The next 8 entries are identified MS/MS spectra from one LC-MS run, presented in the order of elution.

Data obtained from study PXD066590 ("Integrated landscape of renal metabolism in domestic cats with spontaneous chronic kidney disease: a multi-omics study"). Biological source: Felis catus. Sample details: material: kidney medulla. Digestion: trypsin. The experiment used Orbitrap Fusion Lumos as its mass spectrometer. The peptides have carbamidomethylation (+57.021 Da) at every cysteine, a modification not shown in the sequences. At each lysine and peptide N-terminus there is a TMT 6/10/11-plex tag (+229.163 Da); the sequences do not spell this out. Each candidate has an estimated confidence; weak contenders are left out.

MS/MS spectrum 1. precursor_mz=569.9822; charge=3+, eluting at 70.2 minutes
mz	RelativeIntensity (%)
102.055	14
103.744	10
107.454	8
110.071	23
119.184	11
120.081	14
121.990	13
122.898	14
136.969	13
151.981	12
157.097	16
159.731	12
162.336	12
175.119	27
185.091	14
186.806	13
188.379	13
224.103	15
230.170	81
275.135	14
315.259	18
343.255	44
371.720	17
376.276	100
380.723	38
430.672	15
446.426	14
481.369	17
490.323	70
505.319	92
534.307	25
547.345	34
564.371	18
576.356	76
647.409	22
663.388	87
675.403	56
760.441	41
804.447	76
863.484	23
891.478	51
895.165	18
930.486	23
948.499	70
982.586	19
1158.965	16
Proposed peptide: LFGQESGPSAEK
Confidence: secure, 99%
Formula: C70[13C]8H124N16[15N]2O24
Calculated monoisotopic mass: 1706.9245 Da
Protein match: FUN14 domain-containing protein 2 (FUNDC2, A0ABI7VTB5)
Taxon: Felis catus
Measured neutral mass: 1706.925 Da
Ion assignments: 102.06 (immonium E); 120.08 (immonium F); 157.10 (PS-CO internal); 185.09 (PS internal); 230.17 (whole tag); 315.26 (a1); 343.26 (b1); 371.72 (y5-H2O++); 376.28 (y1); 380.72 (y5++); 490.32 (b2); 505.32 (y2); 547.35 (b3); 576.36 (y3); 647.41 (a4); 663.39 (y4); 675.40 (b4); 760.44 (y5); 804.45 (b5); 863.48 (a6); 891.48 (b6); 930.49 (b7-H2O); 948.50 (b7)

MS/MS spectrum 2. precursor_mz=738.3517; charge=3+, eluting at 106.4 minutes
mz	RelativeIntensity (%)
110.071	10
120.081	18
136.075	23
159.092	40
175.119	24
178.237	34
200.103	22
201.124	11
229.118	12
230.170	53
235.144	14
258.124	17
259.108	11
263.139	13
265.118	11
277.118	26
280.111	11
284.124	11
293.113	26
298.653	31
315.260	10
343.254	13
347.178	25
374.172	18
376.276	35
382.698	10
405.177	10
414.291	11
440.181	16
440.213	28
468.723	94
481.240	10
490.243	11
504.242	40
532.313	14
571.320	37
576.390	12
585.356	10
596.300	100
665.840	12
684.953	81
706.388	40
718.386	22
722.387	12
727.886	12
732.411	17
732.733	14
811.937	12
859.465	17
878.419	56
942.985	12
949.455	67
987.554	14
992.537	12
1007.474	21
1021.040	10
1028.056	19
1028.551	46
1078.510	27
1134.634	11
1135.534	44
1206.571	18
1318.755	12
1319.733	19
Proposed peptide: HGGDPADGAAWACFPLGER
Confidence: secure, 99%
Formula: C94[13C]4H142N27[15N]O29S
Calculated monoisotopic mass: 2212.0323 Da
Protein match: CAF17 C-terminal domain-containing protein (IBA57, A0ABI7ZZ04)
Taxon: Felis catus
Measured neutral mass: 2212.033 Da
Ion assignments: 110.07 (immonium H); 120.08 (immonium F); 159.09 (immonium W); 175.12 (y1); 200.10 (GAA internal); 230.17 (whole tag); 258.12 (AW internal); 284.12 (DPA internal); 298.65 (b4++); 347.18 (b5++); 382.70 (b6++); 440.21 (b7++); 468.72 (b8++); 504.24 (b9++); 571.32 (y5); 596.30 (b4); 718.39 (y6); 878.42 (y7); 949.46 (y8); 1007.47 (b9); 1078.51 (b10); 1135.53 (y9); 1206.57 (y10)

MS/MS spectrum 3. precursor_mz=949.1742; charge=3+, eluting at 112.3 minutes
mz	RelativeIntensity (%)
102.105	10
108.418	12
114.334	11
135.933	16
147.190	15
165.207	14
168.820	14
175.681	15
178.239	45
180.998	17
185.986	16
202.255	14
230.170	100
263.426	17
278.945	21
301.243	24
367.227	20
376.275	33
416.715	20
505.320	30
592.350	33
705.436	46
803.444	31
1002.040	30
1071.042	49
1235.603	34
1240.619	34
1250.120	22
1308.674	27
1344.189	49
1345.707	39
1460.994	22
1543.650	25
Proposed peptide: VQEQELKYEYEQDLSEK
Confidence: probable, 90%
Formula: C118[13C]12H204N25[15N]3O42
Calculated monoisotopic mass: 2844.5002 Da
Protein match: MICOS complex subunit MIC60 (IMMT, A0ABI7VZU1)
Taxon: Felis catus
Measured neutral mass: 2844.501 Da
Ion assignments: 230.17 (whole tag); 301.24 (a1); 376.28 (y1); 505.32 (y2); 592.35 (y3); 705.44 (y4); 803.44 (b9++); 1002.04 (y12++); 1071.04 (b13++); 1235.60 (b16++); 1240.62 (y8); 1250.12 (y16-H2O++)

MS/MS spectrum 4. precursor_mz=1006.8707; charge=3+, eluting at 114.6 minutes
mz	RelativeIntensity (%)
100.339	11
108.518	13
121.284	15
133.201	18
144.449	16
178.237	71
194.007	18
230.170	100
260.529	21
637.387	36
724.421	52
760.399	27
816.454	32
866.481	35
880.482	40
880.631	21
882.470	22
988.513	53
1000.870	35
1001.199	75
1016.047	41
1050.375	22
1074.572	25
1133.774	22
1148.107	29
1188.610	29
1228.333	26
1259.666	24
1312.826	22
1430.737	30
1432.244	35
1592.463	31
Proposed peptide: ATQETIDKTANQASETFSGFGK
Confidence: probable, 90%
Formula: C123[13C]12H215N30[15N]3O44
Calculated monoisotopic mass: 3017.5914 Da
Protein match: Adipogenesis regulatory factor (ADIRF, A0ABI7WPW1)
Taxon: Felis catus
Measured neutral mass: 3017.590 Da
Ion assignments: 230.17 (whole tag); 637.39 (y4); 724.42 (y5); 760.40 (b5); 816.45 (b11++); 880.48 (b12++); 988.51 (b7); 1000.87 (p-H2O+++); 1001.20 (p-NH3+++); 1016.05 (y15++); 1074.57 (b16++); 1148.11 (b17++); 1188.61 (y9); 1259.67 (y10)

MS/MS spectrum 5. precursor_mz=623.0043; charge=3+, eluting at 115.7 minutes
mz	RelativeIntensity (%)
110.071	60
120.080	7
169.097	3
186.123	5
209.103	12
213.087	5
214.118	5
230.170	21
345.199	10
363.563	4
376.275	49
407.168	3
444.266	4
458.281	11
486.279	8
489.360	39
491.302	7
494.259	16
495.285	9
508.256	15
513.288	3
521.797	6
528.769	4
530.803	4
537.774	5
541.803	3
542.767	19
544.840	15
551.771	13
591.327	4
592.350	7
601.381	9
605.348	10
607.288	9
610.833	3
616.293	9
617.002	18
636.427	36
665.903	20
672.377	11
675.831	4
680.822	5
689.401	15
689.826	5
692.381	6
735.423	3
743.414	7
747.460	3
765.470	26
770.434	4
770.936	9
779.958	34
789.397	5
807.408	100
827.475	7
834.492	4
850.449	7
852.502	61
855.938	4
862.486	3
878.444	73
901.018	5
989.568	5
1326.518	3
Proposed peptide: DLFSDAHSEFLK
Confidence: secure, 99%
Formula: C80[13C]8H133N17[15N]2O25
Calculated monoisotopic mass: 1865.9929 Da
Protein match: Protein disulfide-isomerase (PDIA3, A0ABI8ACP4)
Taxon: Felis catus
Measured neutral mass: 1865.991 Da
Ion assignments: 110.07 (immonium H); 120.08 (immonium F); 209.10 (AH internal); 230.17 (whole tag); 345.20 (b1); 376.28 (y1); 458.28 (b2); 486.28 (y6-H2O++); 489.36 (y2); 495.29 (y6++); 508.26 (b7++); 521.80 (y7-H2O++); 530.80 (y7++); 542.77 (b8-H2O++); 551.77 (b8++); 605.35 (b3); 607.29 (b9-H2O++); 616.29 (b9++); 617.00 (p-H2O+++); 636.43 (y3); 680.82 (b10-H2O++); 689.83 (b10++); 692.38 (b4); 747.46 (y4-H2O); 765.47 (y4); 789.40 (b5-H2O); 807.41 (b5); 834.49 (y5-H2O); 850.45 (a6); 852.50 (y5); 878.44 (b6); 989.57 (y6)

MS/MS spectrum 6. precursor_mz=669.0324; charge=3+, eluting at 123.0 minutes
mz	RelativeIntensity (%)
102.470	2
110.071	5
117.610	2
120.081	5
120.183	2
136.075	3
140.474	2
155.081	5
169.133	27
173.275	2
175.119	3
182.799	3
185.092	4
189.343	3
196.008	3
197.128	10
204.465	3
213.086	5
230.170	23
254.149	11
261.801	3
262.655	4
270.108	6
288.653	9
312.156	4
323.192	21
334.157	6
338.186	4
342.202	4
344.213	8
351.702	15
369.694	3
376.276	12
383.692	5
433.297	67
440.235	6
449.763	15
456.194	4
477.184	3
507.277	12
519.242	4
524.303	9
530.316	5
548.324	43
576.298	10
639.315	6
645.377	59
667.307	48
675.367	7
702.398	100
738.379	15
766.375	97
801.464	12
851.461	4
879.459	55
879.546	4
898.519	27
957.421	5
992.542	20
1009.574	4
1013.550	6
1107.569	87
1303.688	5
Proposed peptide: NYCVILDPVGPDGK
Confidence: secure, 99%
Formula: C84[13C]8H147N19[15N]2O26S
Calculated monoisotopic mass: 2004.0756 Da
Measured neutral mass: 2004.075 Da
Ion assignments: 136.08 (immonium Y); 155.08 (GP internal); 169.13 (PV-CO internal); 185.09 (DP-CO internal); 197.13 (PV internal); 213.09 (DP internal); 230.17 (whole tag); 254.15 (PVG internal); 270.11 (GPD internal); 312.16 (DPV internal); 323.19 (y4++); 342.20 (ILD internal); 344.21 (b1); 351.70 (y5++); 376.28 (y1); 433.30 (y2); 449.76 (y7++); 507.28 (b2); 530.32 (y3-H2O); 548.32 (y3); 639.32 (a3); 645.38 (y4); 667.31 (b3); 702.40 (y5); 738.38 (a4); 766.38 (b4); 801.46 (y6); 851.46 (a5); 879.46 (b5); 898.52 (y7); 992.54 (b6); 1013.55 (y8); 1107.57 (b7); 1303.69 (b9)

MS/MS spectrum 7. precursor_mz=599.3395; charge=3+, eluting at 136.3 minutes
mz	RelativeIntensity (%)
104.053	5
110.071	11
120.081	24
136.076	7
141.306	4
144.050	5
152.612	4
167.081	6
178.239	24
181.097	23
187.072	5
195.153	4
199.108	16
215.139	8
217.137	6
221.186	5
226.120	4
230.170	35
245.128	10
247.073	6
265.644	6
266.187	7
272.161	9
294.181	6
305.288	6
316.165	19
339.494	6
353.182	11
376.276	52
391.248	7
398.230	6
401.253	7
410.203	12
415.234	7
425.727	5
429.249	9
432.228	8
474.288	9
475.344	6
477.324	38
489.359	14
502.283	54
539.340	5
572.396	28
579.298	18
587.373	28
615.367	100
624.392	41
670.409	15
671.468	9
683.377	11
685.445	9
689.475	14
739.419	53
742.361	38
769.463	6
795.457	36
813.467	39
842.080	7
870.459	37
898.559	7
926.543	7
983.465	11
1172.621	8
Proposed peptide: GSQLPTIMDFTK
Confidence: secure, 99%
Formula: C75[13C]8H136N16[15N]2O23S
Calculated monoisotopic mass: 1794.9956 Da
Protein match: Vitellogenin domain-containing protein (APOB, A0ABI7X5H2)
Taxon: Felis catus
Measured neutral mass: 1794.997 Da
Ion assignments: 104.05 (immonium M); 120.08 (immonium F); 181.10 (PT-H2O internal); 199.11 (PT internal); 215.14 (TI internal); 230.17 (whole tag); 247.07 (MD internal); 376.28 (y1); 474.29 (a3); 477.32 (y2); 502.28 (b3); 587.37 (a4); 615.37 (b4); 624.39 (y3); 739.42 (y4); 795.46 (b6-H2O); 813.47 (b6); 870.46 (y5); 898.56 (a7); 926.54 (b7); 1172.62 (b9)

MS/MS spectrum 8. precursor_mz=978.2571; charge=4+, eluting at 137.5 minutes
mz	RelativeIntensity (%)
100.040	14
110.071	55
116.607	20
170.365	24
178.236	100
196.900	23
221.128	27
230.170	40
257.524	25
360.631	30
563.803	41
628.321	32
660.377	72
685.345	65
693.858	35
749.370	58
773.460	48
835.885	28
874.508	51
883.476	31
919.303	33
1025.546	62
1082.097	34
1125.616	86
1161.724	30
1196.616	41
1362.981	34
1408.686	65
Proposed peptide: TTIDLTHDENQYSIGNLKPDTEYEVSLISR
Confidence: probable, 90%
Formula: C165[13C]8H275N41[15N]2O59
Calculated monoisotopic mass: 3909.0049 Da
Protein match: Tenascin C (TNC, A0ABI7X4E5)
Taxon: Felis catus
Measured neutral mass: 3908.999 Da
Ion assignments: 110.07 (immonium H); 230.17 (whole tag); 563.80 (b8++); 628.32 (b9++); 660.38 (b4); 685.35 (b10++); 749.37 (b11++); 773.46 (b5); 874.51 (b6); 883.48 (y13++); 1025.55 (y16++); 1082.10 (y17++); 1125.62 (y18++); 1196.62 (y10); 1408.69 (y12)